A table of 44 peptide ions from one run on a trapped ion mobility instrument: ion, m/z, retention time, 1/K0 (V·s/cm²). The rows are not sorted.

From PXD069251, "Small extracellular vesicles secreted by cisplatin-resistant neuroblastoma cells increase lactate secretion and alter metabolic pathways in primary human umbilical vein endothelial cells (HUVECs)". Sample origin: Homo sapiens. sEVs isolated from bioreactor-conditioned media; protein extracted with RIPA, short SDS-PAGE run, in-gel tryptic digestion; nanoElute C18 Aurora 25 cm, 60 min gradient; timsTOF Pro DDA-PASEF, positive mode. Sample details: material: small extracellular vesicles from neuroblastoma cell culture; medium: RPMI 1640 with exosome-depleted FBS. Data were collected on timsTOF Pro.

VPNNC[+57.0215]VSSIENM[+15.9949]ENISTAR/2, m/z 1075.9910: 25.3 min, 1/K0 1.173
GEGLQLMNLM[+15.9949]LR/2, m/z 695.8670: 43.0 min, 1/K0 0.982
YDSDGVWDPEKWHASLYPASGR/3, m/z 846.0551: 38.8 min, 1/K0 0.957
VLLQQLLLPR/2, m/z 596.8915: 46.8 min, 1/K0 0.939
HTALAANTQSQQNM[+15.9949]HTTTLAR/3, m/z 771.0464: 11.0 min, 1/K0 0.973
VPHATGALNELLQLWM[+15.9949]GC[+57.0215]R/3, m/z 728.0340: 53.3 min, 1/K0 0.920
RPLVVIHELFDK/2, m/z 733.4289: 32.1 min, 1/K0 1.000
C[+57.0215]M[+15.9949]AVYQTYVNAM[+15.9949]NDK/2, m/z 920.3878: 23.0 min, 1/K0 1.104
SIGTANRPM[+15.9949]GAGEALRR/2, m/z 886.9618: 11.6 min, 1/K0 1.090
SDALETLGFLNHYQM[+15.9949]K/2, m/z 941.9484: 41.2 min, 1/K0 1.190
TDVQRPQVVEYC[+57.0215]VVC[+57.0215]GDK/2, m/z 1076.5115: 25.9 min, 1/K0 1.192
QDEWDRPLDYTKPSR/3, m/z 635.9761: 23.5 min, 1/K0 0.887
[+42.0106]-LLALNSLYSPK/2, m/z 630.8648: 49.5 min, 1/K0 0.983
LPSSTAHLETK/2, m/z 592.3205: 12.1 min, 1/K0 0.908
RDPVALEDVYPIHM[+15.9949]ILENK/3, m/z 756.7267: 39.9 min, 1/K0 0.992
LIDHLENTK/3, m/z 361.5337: 13.4 min, 1/K0 0.737
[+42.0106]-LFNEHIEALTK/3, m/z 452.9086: 38.7 min, 1/K0 0.797
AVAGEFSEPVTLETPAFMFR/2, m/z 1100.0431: 52.5 min, 1/K0 1.208
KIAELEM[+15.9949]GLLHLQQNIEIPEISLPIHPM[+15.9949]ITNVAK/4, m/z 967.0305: 52.7 min, 1/K0 1.152
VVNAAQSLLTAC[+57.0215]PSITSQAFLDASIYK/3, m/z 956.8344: 54.0 min, 1/K0 1.173
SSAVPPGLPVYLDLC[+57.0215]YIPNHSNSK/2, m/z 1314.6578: 46.8 min, 1/K0 1.324
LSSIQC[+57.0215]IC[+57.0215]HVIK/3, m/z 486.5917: 27.2 min, 1/K0 0.763
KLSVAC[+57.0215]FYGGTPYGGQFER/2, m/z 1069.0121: 34.7 min, 1/K0 1.203
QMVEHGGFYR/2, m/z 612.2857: 14.1 min, 1/K0 0.921
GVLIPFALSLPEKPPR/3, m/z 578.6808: 47.6 min, 1/K0 0.894
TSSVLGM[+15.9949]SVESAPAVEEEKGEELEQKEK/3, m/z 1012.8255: 27.8 min, 1/K0 1.062
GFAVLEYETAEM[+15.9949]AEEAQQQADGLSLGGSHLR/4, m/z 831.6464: 45.7 min, 1/K0 1.035
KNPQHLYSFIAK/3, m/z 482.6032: 18.9 min, 1/K0 0.843
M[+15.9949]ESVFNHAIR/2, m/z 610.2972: 17.8 min, 1/K0 0.914
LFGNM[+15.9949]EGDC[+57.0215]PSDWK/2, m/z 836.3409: 29.1 min, 1/K0 1.028
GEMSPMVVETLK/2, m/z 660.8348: 37.5 min, 1/K0 0.937
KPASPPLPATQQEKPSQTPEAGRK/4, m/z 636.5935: 12.3 min, 1/K0 0.927
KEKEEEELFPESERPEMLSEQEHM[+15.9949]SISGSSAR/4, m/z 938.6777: 26.1 min, 1/K0 1.067
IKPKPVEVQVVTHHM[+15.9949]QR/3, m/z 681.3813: 10.9 min, 1/K0 0.967
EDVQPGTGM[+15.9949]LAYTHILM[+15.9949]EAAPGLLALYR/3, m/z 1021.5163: 55.4 min, 1/K0 1.059
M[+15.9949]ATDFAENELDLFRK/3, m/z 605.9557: 39.0 min, 1/K0 0.855
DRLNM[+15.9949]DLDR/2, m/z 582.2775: 12.5 min, 1/K0 0.886
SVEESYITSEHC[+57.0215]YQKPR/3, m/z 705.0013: 16.6 min, 1/K0 0.937
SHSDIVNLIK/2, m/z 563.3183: 24.4 min, 1/K0 0.889
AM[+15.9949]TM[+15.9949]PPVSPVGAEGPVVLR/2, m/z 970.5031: 34.0 min, 1/K0 1.147
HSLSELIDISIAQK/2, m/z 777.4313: 40.9 min, 1/K0 1.051
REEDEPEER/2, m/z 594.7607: 9.0 min, 1/K0 0.876
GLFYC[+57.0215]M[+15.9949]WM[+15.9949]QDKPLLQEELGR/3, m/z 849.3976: 43.6 min, 1/K0 0.951
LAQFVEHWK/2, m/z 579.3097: 24.0 min, 1/K0 0.915